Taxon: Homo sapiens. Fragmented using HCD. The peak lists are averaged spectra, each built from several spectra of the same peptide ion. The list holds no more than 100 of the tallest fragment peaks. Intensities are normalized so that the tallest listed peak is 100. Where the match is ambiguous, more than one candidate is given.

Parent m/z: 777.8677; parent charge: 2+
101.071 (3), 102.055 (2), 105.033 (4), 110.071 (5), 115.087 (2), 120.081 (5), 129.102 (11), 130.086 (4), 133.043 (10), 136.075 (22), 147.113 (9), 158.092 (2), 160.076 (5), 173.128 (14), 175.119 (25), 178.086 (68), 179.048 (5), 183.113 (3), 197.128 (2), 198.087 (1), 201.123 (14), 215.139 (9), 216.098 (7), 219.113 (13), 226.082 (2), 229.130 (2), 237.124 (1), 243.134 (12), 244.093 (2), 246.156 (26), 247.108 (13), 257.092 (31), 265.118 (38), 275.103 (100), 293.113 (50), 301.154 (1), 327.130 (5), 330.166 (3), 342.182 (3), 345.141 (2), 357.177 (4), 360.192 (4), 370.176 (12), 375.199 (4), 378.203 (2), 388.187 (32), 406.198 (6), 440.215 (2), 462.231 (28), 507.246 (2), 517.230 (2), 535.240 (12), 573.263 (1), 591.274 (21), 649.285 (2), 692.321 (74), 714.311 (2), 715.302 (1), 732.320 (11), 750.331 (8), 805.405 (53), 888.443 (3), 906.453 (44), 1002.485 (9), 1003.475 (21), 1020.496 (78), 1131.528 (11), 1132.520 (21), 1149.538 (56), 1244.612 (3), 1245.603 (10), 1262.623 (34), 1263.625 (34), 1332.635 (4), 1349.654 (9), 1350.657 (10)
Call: [Acetyl]-YSLENTLTESEAR (0.99)
Formula: C65H103N17O27; Matched intensity: 88%; Bonds covered: 12 of 12; Protein match: Keratin, type I cuticular Ha3-II (KRT33B, Q14525); Position in protein: 294-306; Taxon: Homo sapiens; Residues whose order the peaks leave open: none
Matched peaks: 102.055: imm E; 136.075: imm Y; 158.092: y1-NH3; 173.128: SL-CO internal; 175.119: y1; 178.086: a1; 183.113: SL-H2O internal; 197.128: TL-H2O internal; 198.087: NT-H2O internal; 201.123: SL internal; 215.139: TL internal; 216.098: NT internal; 226.082: EN-H2O internal; 229.130: y2-NH3; 243.134: LE internal; 244.093: EN internal; 246.156: y2; 265.118: a2; 275.103: b2-H2O; 293.113: b2; 327.130: ENT-H2O internal; 330.166: SLE internal; 345.141: ENT internal; 357.177: LEN internal; 375.199: y3; 378.203: a3; 388.187: b3-H2O; 406.198: b3; 462.231: y4; 507.246: a4; 517.230: b4-H2O; 535.240: b4; 573.263: y5-H2O; 591.274: y5; 649.285: b5; 692.321: y6; 732.320: b6-H2O; 750.331: b6; 805.405: y7; 888.443: y8-H2O; 906.453: y8; 1002.485: y9-H2O; 1003.475: y9-NH3; 1020.496: y9; 1131.528: y10-H2O; 1132.520: y10-NH3; 1149.538: y10; 1244.612: y11-H2O; 1245.603: y11-NH3; 1262.623: y11; 1263.625: y11 13C; 1332.635: y12-NH3; 1349.654: y12; 1350.657: y12 13C